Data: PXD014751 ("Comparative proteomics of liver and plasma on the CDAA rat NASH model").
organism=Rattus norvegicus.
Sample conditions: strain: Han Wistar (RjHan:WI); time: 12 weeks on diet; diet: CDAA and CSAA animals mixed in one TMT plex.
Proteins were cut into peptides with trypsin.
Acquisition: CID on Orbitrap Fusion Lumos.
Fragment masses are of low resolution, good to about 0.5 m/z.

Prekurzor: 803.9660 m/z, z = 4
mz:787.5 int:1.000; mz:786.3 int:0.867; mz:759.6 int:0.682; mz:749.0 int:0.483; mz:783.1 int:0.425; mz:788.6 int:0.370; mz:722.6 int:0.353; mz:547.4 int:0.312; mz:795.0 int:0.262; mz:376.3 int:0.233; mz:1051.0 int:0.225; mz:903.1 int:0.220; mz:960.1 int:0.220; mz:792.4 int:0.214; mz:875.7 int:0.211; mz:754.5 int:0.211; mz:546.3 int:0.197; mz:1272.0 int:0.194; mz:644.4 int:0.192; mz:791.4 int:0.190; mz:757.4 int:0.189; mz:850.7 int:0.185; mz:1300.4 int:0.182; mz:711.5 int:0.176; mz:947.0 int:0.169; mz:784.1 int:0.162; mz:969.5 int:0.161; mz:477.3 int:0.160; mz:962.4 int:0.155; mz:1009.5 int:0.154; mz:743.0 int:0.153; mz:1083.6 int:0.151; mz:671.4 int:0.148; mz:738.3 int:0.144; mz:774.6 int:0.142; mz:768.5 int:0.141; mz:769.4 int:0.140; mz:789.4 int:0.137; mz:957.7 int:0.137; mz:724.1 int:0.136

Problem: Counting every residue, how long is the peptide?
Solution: 25 residues in total.

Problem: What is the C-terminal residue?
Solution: K (lysine).

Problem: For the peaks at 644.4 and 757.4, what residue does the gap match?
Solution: The two peaks differ by 113.0; this matches leucine or isoleucine (L/I), residue mass 113.1.

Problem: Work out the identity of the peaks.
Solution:
376.3 → y(1)+
477.3 → y(2)+
644.4 → b(3)+
671.4 → y(4)+
749.0 → y(19)+++
757.4 → b(4)+
787.5 → y(20)+++
903.1 → y(14)++
962.4 → y(24)+++
969.5 → b(6)+
1051.0 → b(17)++
1083.6 → b(8)+
1272.0 → b(21)++
1300.4 → b(22)++

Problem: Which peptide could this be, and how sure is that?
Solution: [TMT6plex]-VWEIPDGGLVLPLREPVVTLEGHTK[TMT6plex] (99%)

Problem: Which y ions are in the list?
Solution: y1, y2, y4, y14, y19, y20 and y24.

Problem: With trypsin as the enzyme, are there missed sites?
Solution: 1; cleavage was missed after R14.

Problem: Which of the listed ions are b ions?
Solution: b3, b4, b6, b8, b17, b21 and b22.